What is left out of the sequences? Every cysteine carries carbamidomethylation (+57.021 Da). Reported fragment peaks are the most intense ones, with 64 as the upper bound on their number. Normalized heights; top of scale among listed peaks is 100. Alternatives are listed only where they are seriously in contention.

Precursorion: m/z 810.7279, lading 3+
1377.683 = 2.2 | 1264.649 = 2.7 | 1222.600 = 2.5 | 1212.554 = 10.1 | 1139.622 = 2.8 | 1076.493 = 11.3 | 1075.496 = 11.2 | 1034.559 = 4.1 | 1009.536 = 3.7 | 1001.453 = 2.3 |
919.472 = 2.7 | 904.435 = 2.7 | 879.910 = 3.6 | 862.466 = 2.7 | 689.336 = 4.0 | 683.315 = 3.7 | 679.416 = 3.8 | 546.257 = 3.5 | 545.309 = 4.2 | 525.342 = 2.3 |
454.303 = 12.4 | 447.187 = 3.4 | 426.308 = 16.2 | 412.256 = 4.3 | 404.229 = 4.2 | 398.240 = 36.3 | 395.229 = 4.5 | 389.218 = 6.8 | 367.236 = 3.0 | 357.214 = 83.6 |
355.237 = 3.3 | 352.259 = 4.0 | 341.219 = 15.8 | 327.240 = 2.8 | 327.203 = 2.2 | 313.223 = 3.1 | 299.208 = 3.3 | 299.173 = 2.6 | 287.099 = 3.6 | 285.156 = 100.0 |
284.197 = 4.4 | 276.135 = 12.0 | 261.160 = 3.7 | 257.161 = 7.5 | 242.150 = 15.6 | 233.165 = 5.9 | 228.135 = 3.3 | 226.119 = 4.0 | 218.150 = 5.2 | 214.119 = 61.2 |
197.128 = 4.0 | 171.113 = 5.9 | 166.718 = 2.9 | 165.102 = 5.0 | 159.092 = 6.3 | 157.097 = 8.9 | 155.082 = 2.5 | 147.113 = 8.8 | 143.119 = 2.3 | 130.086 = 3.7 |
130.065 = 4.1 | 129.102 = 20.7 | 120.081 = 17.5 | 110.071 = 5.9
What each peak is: 110.071 (imm. H) | 120.081 (imm. F) | 129.102 (a_1+) | 130.086 (y_1-NH3+) | 147.113 (y_1+) | 157.097 (b_1+) | 159.092 (imm. W) | 214.119 (b_2+) | 218.150 (y_2+) | 226.119 (int. QP) | 233.165 (int. LF-CO) | 242.150 (int. GAL) | 257.161 (a_3+) | 261.160 (int. LF) | 276.135 (int. FQ) | 285.156 (b_3+) | 389.218 (int. LFQ) | 398.240 (b_4+) | 404.229 (y_3+) | 447.187 (int. PDSF) | 545.309 (b_5+) | 546.257 (int. PDSFV) | 683.315 (int. PDSFVH) | 689.336 (y_6+) | 904.435 (y_9+) | 1001.453 (y_10-NH3+) | 1075.496 (y_11+) | 1076.493 (y_11+ isotope) | 1212.554 (y_12+)
Sequence: [Carbamyl]-LGALFQPDSFVHGNSGAGNNWAK (99%)
PTMs: carbamylation on the N-terminus
Chemical formula: C108H156N32O33
Error: +4.4 ppm
Matched intensity: 63%
Cleavages seen: 12 of 22
Protein: Tubulin beta-1 chain (TUBB1, Q9H4B7)
Location: 81-103
Species: Homo sapiens
Observed mass: 2429.162 Da
Residues the ladder does not order: Q6-V11, G13-N14, S15-A17, G18-N20

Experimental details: The analysed material came from Homo sapiens. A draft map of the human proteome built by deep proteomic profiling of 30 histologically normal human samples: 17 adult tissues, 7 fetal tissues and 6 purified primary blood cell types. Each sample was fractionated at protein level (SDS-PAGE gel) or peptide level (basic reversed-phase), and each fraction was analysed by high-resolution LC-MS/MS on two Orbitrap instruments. Conditions of this sample: clinical group: histologically normal; time: adult; material: platelets; extract: basic reversed-phase peptide fractionation; method: basic reversed-phase fractionation, LTQ Orbitrap Velos; fraction: 02. Digestion of the proteins employed trypsin. For these spectra the fragmentation method was HCD.